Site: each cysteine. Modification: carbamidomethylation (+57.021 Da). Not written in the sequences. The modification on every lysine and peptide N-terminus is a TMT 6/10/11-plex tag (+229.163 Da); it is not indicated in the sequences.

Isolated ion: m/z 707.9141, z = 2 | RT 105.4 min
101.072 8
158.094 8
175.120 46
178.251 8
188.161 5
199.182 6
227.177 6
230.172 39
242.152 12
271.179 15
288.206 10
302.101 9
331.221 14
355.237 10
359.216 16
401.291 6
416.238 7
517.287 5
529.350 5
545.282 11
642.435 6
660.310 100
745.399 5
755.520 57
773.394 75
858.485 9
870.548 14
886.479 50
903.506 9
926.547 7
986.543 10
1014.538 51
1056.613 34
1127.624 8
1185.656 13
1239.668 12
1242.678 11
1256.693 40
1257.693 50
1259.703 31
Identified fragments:
  101.07 immonium Q
  158.09 y(1)-NH3
  175.12 y(1)
  199.18 int LL-CO
  227.18 int LL
  230.17 tag ion
  242.15 int LQ
  271.18 y(2)-NH3
  288.21 y(2)
  302.10 int GED
  331.22 a(1)
  355.24 int LLQ
  359.22 b(1)
  401.29 y(3)
  416.24 b(2)
  517.29 a(3)
  529.35 y(4)
  545.28 b(3)
  642.44 y(5)
  660.31 b(4)
  745.40 a(5)
  755.52 y(6)
  773.39 b(5)
  858.49 a(6)
  870.55 y(7)
  886.48 b(6)
  986.54 a(7)
  1014.54 b(7)
  1056.61 y(9)
  1127.62 b(8)
Proposed peptide: EGEDLLQILR
Estimated confidence: 99%
Modifications: only the fixed ones
Formula: C59[13C]4H108N15[15N]O20
Error: +7.5 ppm
Bonds covered: 9 of 9
Protein match: Hydroxypyruvate isomerase (Dhaf_1174, B8G117)
Residues: 189-198
Stretches of unproven order: none

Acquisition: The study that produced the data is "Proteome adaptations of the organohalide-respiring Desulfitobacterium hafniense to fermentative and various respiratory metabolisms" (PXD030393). organism=Desulfitobacterium hafniense DCB-2. Proteins were subjected to digestion with trypsin. Spectra were recorded on Orbitrap Fusion Lumos using HCD fragmentation.